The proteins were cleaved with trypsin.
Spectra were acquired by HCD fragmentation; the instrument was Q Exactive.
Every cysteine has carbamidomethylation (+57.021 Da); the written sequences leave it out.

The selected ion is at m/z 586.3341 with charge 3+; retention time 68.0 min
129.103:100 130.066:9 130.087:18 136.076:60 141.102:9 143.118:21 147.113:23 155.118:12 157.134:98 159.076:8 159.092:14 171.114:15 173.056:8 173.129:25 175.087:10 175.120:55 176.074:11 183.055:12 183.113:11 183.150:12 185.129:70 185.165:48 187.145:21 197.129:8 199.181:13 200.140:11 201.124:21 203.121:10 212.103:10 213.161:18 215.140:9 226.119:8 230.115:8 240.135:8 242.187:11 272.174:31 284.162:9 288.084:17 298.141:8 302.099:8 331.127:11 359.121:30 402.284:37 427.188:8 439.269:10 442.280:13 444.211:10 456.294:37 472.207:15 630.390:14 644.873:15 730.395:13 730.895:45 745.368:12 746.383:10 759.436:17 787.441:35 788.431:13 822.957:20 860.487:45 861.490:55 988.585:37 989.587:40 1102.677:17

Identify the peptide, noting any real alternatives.
IAIGDDALKTELDKVR
Estimated probability: 0.99
Alternatives: none in contention

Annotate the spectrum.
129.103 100 none
130.066 9 none
130.087 18 none
136.076 60 none
141.102 9 none
143.118 21 none
147.113 23 none
155.118 12 none
157.134 98 a2
159.076 8 none
159.092 14 none
171.114 15 none
173.056 8 none
173.129 25 none
175.087 10 none
175.120 55 y1
176.074 11 none
183.055 12 none
183.113 11 none
183.150 12 none
185.129 70 b2
185.165 48 none
187.145 21 none
197.129 8 none
199.181 13 none
200.140 11 none
201.124 21 none
203.121 10 none
212.103 10 none
213.161 18 none
215.140 9 none
226.119 8 none
230.115 8 none
240.135 8 none
242.187 11 none
272.174 31 none
284.162 9 none
288.084 17 int. GDD
298.141 8 none
302.099 8 int. DDA
331.127 11 none
359.121 30 int. GDDA
402.284 37 y3
427.188 8 none
439.269 10 none
442.280 13 none
444.211 10 none
456.294 37 none
472.207 15 none
630.390 14 y5
644.873 15 none
730.395 13 y13 2+
730.895 45 none
745.368 12 none
746.383 10 none
759.436 17 y6
787.441 35 none
788.431 13 none
822.957 20 none
860.487 45 y7
861.490 55 none
988.585 37 y8
989.587 40 y8 M+1
1102.677 17 none

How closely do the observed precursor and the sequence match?
m/z calculated: 586.3316. Resulting error: +4.2 ppm.